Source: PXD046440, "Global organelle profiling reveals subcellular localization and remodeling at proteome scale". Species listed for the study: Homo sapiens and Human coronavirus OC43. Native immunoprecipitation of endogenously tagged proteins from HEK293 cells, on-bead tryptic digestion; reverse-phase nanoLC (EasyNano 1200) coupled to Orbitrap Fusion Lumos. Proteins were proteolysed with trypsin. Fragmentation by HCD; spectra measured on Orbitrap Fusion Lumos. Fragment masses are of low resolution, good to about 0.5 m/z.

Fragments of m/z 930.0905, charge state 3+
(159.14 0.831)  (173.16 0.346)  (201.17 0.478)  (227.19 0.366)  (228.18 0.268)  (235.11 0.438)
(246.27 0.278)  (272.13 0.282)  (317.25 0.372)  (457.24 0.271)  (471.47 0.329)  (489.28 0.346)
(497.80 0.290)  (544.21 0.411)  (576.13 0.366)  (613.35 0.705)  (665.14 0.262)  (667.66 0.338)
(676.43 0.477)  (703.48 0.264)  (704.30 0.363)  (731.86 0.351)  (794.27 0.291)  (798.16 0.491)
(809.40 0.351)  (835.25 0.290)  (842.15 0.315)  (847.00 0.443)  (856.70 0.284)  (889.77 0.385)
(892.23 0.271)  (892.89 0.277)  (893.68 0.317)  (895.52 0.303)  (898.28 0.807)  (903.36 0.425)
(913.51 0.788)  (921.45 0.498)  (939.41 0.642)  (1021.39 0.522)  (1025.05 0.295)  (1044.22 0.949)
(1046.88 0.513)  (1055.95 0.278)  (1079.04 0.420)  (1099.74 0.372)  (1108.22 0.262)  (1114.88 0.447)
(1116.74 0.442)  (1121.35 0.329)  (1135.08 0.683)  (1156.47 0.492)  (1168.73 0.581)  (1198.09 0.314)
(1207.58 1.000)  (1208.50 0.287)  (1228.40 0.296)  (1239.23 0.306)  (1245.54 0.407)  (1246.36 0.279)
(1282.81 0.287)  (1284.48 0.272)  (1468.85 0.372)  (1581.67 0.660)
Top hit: LAHPSYEDPSQGWLWESEC[+57.0215]AQAVK
Estimated probability: 0.99
Bond coverage: 9 of 23
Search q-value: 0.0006
Neutral mass: 2787.250 Da
Annotation:
mz,ion
246.27,y2
317.25,y3
676.43,y6
892.23,y8
1021.39,y9
1207.58,y10
889.77,y15 2+
913.51,b8
457.24,b8 2+
613.35,b11 2+
1581.67,b14
159.14,immonium W
1208.50,y10 isotope